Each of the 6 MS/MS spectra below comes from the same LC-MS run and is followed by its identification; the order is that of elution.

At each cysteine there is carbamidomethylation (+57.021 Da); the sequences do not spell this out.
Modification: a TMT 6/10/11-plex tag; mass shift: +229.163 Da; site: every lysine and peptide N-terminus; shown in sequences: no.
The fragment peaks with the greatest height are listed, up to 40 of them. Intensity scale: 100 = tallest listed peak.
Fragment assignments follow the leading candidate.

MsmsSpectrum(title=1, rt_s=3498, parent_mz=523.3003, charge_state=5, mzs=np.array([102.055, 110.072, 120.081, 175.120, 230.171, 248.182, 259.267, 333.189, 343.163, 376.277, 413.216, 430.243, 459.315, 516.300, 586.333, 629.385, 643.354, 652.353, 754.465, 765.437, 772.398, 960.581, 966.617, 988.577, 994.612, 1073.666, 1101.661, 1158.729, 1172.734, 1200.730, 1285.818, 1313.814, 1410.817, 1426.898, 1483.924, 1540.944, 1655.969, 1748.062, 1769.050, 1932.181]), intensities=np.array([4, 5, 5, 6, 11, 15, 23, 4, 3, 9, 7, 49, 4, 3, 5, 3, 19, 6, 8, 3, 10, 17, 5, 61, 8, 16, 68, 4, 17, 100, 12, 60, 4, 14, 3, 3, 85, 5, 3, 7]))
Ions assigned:
imm E	102.055
imm H	110.072
y1+	175.120
intact tag	230.171
y3+	333.189
y4-NH3+	413.216
y4+	430.243
y6+	586.333
y7+	643.354
y8+	772.398
ID: ARSHAPHLVIIGGDLAEGGVPSAR picked at isotope +3
Certainty: 90%
Elemental formula: C111[13C]4H190N35[15N]O33
Matched intensity: 17%
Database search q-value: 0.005
From protein: Uncharacterized protein YpbG (ypbG, P50733)
Location: 68-91

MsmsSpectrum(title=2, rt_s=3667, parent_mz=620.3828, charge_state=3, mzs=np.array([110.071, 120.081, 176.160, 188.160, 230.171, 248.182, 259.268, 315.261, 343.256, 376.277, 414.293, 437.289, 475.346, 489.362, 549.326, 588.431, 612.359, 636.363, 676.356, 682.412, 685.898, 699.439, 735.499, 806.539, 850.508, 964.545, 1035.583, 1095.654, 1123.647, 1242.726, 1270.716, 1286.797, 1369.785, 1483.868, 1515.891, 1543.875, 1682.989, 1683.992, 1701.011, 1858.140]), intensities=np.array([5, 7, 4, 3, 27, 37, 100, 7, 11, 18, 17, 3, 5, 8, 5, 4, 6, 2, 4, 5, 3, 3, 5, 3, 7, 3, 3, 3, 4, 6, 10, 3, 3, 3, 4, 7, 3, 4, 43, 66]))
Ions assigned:
imm F	120.081
intact tag	230.171
a1+	315.261
b1+	343.256
y1+	376.277
b2+	414.293
y2+	489.362
y3+	588.431
b4-NH3+	682.412
b4+	699.439
y4+	735.499
y5+	806.539
b6-NH3+	850.508
b7-NH3+	964.545
b8-NH3+	1035.583
a9+	1095.654
b9+	1123.647
a10+	1242.726
b10+	1270.716
b11+	1369.785
y12+	1515.891
precursor+	1858.140
ID: IAERPANAAFVLK picked at isotope +1
Certainty: 99%
Elemental formula: C80[13C]8H146N20[15N]2O21
Matched intensity: 49%
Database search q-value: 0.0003
From protein: Proline dehydrogenase 1 (fadM, O32179)
Location: 285-297

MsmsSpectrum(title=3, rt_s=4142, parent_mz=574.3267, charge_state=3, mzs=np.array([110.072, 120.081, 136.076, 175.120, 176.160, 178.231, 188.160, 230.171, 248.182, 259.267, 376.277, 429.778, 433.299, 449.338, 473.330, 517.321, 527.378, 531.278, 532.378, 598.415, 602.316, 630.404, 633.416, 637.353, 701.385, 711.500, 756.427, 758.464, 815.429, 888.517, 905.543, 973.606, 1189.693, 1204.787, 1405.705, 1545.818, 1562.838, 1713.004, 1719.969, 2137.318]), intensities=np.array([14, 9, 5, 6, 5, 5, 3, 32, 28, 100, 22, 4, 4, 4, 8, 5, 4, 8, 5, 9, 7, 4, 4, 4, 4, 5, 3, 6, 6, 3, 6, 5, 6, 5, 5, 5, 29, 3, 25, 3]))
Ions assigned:
imm F	120.081
y1+	175.120
intact tag	230.171
b2+	531.278
y2+	532.378
b3+	602.316
b4+	701.385
b5+	815.429
y5-NH3+	888.517
y5+	905.543
y8+	1189.693
precursor+	1719.969
ID: WDAVNPFEKR picked at isotope +1
Certainty: 99%
Elemental formula: C74[13C]8H124N18[15N]2O20
Matched intensity: 28%
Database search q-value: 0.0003
From protein: Benzaldehyde dehydrogenase YfmT (yfmT, O06478)
Location: 61-70

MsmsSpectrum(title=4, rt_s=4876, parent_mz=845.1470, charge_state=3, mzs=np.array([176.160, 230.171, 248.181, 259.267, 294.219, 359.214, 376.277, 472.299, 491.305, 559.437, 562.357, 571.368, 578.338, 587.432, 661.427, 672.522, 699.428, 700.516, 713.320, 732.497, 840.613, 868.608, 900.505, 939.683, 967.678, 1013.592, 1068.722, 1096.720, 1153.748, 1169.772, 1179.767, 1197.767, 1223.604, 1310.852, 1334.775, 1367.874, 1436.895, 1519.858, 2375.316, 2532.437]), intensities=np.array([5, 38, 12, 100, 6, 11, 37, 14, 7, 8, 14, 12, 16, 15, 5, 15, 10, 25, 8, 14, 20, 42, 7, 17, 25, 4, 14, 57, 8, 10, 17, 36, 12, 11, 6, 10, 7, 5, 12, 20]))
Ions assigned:
intact tag	230.171
b1+	359.214
y1+	376.277
b2+	472.299
b3+	571.368
b4+	699.428
y4+	732.497
b6+	900.505
b7+	1013.592
y10+	1334.775
y12+	1519.858
precursor+	2532.437
ID: ELVQSNLNAGSVMLDSLRK picked at isotope +1
Certainty: 99%
Elemental formula: C103[13C]8H192N28[15N]2O34S
Matched intensity: 25%
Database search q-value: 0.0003
From protein: Oxalate decarboxylase OxdD (oxdD, O34767)
Location: 363-381

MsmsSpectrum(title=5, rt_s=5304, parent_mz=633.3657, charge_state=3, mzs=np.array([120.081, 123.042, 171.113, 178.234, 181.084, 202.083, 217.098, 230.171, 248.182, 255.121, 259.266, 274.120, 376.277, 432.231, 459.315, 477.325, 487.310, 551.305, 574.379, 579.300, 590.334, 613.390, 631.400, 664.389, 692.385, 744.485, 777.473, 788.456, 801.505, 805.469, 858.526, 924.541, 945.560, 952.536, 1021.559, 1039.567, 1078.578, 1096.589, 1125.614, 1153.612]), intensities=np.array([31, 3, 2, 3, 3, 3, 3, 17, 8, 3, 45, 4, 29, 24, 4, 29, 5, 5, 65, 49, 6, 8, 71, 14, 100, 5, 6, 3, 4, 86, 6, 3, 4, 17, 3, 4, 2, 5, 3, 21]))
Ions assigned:
imm F	120.081
int. GL	171.113
int. SGG	202.083
intact tag	230.171
y1+	376.277
b2+	432.231
y2-H2O+	459.315
y2+	477.325
a3+	551.305
y3+	574.379
b3+	579.300
y4-H2O+	613.390
y4+	631.400
a4+	664.389
b4+	692.385
y5+	744.485
a5+	777.473
y6+	801.505
b5+	805.469
y7+	858.526
a6+	924.541
y8+	945.560
b6+	952.536
b7-H2O+	1021.559
b7+	1039.567
b8-H2O+	1078.578
b8+	1096.589
a9+	1125.614
b9+	1153.612
ID: SDFIIFSGGLGPTK picked at isotope +1
Certainty: 99%
Elemental formula: C83[13C]8H143N17[15N]2O24
Matched intensity: 88%
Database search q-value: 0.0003
From protein: Putative competence-damage inducible protein (cinA, P46323)
Location: 64-77

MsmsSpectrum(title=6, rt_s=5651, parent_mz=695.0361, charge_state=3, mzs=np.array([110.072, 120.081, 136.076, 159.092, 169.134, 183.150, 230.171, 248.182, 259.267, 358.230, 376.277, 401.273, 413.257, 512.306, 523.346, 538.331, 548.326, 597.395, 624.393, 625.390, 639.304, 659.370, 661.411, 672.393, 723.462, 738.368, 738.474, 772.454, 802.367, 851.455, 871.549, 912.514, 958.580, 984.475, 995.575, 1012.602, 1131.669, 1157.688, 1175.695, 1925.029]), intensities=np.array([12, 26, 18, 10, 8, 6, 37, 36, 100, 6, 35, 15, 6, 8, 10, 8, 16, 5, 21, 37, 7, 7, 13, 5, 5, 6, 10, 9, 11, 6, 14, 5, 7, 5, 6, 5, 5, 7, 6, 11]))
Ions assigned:
imm F	120.081
imm Y	136.076
intact tag	230.171
y1+	376.277
y2+	523.346
y3+	624.393
b3+	639.304
y4+	723.462
b4-CH4SO+	738.368
b4+	802.367
b5-CH4SO+	851.455
b6-H2O+	984.475
ID: M[Oxidation]N[Deamidated]FYLSFGGPVTFK
Certainty: 85%
Elemental formula: C94[13C]8H149N17[15N]2O25S
Precursor error: -1.8 ppm
Matched intensity: 33%
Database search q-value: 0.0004
From protein: Uncharacterized metal-dependent hydrolase YabD (yabD, P37545)
Location: 168-181

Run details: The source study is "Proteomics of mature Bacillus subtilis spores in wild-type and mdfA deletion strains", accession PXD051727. Organism of origin: Bacillus subtilis PY79. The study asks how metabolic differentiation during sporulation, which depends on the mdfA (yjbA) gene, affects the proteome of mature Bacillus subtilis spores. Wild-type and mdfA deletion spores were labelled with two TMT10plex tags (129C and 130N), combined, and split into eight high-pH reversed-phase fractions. The sample: strain: PY79; material: mature spores; extract: high pH reversed-phase peptide fraction; fraction: 7. Peptides were generated by digestion with trypsin. Acquisition was done on Orbitrap Fusion.